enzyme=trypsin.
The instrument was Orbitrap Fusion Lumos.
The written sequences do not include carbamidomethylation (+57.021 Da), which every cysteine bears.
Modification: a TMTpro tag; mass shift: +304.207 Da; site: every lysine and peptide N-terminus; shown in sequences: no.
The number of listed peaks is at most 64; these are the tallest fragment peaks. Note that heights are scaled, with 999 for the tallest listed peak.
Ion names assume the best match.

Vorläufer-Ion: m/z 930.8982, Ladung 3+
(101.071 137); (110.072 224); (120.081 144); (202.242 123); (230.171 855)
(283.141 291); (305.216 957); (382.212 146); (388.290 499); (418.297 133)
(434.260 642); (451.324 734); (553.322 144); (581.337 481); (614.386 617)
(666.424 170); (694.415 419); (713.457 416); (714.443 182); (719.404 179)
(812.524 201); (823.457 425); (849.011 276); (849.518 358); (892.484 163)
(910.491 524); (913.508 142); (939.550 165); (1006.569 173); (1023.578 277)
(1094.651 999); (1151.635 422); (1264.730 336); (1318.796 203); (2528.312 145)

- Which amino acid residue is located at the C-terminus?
  K, that is, lysine.

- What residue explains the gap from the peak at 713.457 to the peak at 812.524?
  It works out to 99.067, which fits valine (V) (residue mass 99.068).

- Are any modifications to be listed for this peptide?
  Nope.

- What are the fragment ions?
  451.324 -> y1, 614.386 -> y2, 713.457 -> y3, 812.524 -> y4, 1094.651 -> y7, 434.260 -> b1, 694.415 -> b3, 823.457 -> b4, 910.491 -> b5, 1023.578 -> b6, 1151.635 -> b7, 1264.730 -> b8, 849.011 -> b9++, 892.484 -> b5-H2O, 666.424 -> a3, 283.141 -> int(PGQ), 382.212 -> int(PGQV), 101.071 -> imm Q, 120.081 -> imm F, 305.216 -> intact tag, 849.518 -> b9++ M+1

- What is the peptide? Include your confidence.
  EFIESLQLKPGQVVYK
Certainty: 99%
Close rivals: n/a

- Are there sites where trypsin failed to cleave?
  No, none.

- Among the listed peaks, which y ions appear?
  y1, y2, y3, y4 and y7.